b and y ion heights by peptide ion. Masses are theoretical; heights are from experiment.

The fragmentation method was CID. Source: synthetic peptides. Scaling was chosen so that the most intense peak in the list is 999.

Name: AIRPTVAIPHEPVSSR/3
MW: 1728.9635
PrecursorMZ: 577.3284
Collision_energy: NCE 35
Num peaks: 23
341.230 40 b3
349.183 30 y3
355.221 80 b7++
406.206 140 y7++
411.763 100 b8++
448.251 20 y4
454.733 679 y8++
460.290 60 b9++
511.275 30 y9++
528.819 150 b10++
545.304 749 y5
546.793 220 y10++
593.341 320 b11++
638.398 50 b6
641.867 20 b12++
674.347 320 y6
691.401 30 b13++
695.378 40 y13++
709.436 290 b7
734.917 20 b14++
811.406 140 y7
822.520 999 b8
908.458 280 y8

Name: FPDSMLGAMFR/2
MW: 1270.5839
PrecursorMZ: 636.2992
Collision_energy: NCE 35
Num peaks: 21
245.128 60 b2
322.187 70 y2
347.689 20 y6++
360.155 110 b3
413.209 30 y7++
447.187 70 b4
453.228 150 y3
524.265 130 y4
562.765 999 y10++
578.228 120 b5
581.286 849 y5
691.312 210 b6
694.370 539 y6
748.333 30 b7
819.371 50 b8
825.411 200 y7
912.443 270 y8
950.411 50 b9
1027.470 470 y9
1097.479 30 b10
1124.523 70 y10

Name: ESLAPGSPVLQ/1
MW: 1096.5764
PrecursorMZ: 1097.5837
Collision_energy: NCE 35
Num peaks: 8
456.282 190 y4
543.314 20 y5
642.309 20 b7
697.388 999 y7
768.425 200 y8
838.430 80 b9
881.509 30 y9
951.515 190 b10

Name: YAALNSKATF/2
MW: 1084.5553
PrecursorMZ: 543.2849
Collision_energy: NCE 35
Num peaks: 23
166.086 200 y1
235.108 609 b2
267.134 240 y2
277.153 30 y5++
306.145 639 b3
338.171 30 y3
374.703 50 b7++
410.222 30 b8++
419.229 240 b4
426.235 130 y8++
460.745 360 b9++
461.753 170 y9++
466.266 110 y4
533.272 70 b5
553.298 230 y5
620.304 50 b6
667.341 999 y6
748.399 70 b7
780.425 500 y7
819.436 390 b8
851.462 999 y8
920.484 519 b9
922.499 90 y9

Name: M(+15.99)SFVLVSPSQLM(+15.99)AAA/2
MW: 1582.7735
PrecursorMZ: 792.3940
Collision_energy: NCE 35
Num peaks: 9
382.143 20 b3
481.212 50 b4
594.296 50 b5
693.364 849 b6
780.396 60 b7
804.392 100 y8
891.424 999 y9
990.492 40 y10
1103.577 90 y11

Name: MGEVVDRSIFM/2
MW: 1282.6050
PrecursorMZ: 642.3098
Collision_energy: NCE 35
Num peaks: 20
297.127 400 y2
318.112 60 b3
410.211 10 y3
417.180 90 b4
494.250 80 b9++
497.243 20 y4
516.249 50 b5
548.279 10 y9++
567.784 410 b10++
576.790 20 y10++
631.276 10 b6
653.344 40 y5
768.371 190 y6
787.377 60 b7
867.439 250 y7
874.409 60 b8
966.508 70 y8
987.493 999 b9
1134.561 140 b10
1152.572 20 y10

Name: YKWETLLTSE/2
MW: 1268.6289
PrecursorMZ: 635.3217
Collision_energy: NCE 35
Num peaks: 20
235.092 460 y2
292.166 190 b2
336.140 490 y3
411.213 20 b6++
449.224 679 y4
467.755 20 b7++
478.245 80 b3
518.279 80 b8++
561.795 360 b9++
562.308 370 y5
607.287 529 b4
663.356 320 y6
708.335 230 b5
792.399 50 y7
821.419 939 b6
934.503 999 b7
978.478 320 y8
1035.551 599 b8
1106.573 10 y9
1122.583 160 b9

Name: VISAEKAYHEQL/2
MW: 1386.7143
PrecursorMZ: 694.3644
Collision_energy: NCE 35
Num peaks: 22
213.160 30 b2
260.160 20 y2
300.192 40 b3
371.229 40 b4
389.203 50 y3
500.271 120 b5
509.254 30 y8++
526.262 220 y4
544.772 40 y9++
564.788 150 b10++
588.288 889 y10++
628.817 999 b11++
644.830 160 y11++
699.404 30 b7
760.362 170 y6
862.467 250 b8
888.457 200 y7
999.526 350 b9
1017.500 100 y8
1088.537 80 y9
1128.568 240 b10
1175.569 330 y10

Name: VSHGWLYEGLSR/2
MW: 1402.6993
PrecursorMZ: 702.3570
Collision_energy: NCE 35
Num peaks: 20
262.151 20 y2
324.167 40 b3
340.679 30 b6++
381.188 50 b4
419.227 30 y7++
432.257 90 y4
540.777 20 y9++
561.299 60 y5
567.267 130 b5
609.307 999 y10++
652.823 190 y11++
680.352 140 b6
724.362 200 y6
837.446 220 y7
843.415 40 b7
972.457 60 b8
1023.526 140 y8
1080.547 290 y9
1142.563 20 b10
1217.606 20 y10

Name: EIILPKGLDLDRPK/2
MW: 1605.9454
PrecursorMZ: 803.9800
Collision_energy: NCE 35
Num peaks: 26
243.134 61 b2
244.166 20 y2
356.218 172 b3
400.267 192 y3
457.259 20 y8++
469.302 40 b4
515.294 20 y4
521.306 30 y9++
569.833 262 y10++
626.375 222 y11++
628.378 282 y5
682.401 222 b12++
730.927 50 b13++
739.459 373 y13++
743.405 81 y6
751.471 20 b7
856.489 40 y7
864.555 20 b8
913.510 303 y8
979.582 172 b9
1041.605 61 y9
1138.658 999 y10
1207.693 141 b11
1251.742 91 y11
1363.794 20 b12
1364.826 40 y12

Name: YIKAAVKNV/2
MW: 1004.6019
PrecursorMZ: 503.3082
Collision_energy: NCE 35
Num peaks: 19
232.129 200 y2
277.155 250 b2
323.700 20 b6++
360.224 240 y3
365.235 999 y7++
387.747 90 b7++
405.250 80 b3
421.777 170 y8++
444.769 380 b8++
459.293 220 y4
476.287 270 b4
530.330 310 y5
547.324 160 b5
601.367 699 y6
646.392 500 b6
729.462 929 y7
774.487 420 b7
842.546 20 y8
888.530 10 b8

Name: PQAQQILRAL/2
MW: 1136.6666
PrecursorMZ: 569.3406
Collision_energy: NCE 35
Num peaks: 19
226.119 290 b2
297.156 130 b3
359.240 380 y3
425.214 110 b4
456.785 30 y8++
468.275 879 b8++
472.324 350 y4
503.793 529 b9++
520.814 60 y9++
553.273 140 b5
585.408 220 y5
666.357 140 b6
713.467 280 y6
779.441 140 b7
841.525 280 y7
912.562 999 y8
935.542 20 b8
1006.579 120 b9
1040.621 70 y9